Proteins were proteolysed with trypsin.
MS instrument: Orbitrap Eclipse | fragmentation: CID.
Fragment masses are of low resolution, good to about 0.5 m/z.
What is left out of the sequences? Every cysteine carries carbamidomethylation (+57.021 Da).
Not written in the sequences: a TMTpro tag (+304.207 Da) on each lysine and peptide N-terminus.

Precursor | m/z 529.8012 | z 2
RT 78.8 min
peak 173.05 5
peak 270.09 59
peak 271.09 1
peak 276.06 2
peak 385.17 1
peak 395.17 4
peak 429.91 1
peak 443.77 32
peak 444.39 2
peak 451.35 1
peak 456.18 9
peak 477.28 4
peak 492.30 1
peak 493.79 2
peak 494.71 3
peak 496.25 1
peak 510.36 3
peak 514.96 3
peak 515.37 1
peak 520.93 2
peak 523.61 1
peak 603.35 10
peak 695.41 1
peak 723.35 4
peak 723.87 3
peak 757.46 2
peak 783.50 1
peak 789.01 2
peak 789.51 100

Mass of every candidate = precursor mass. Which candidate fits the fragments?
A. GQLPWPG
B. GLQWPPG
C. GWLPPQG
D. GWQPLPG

Option B: GLQWPPG.

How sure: 0.95
Peak labels: 173.05: y2, 270.09: y3, 456.18: y4, 603.35: b3, 789.51: b4, 520.93: prec-H2O 2+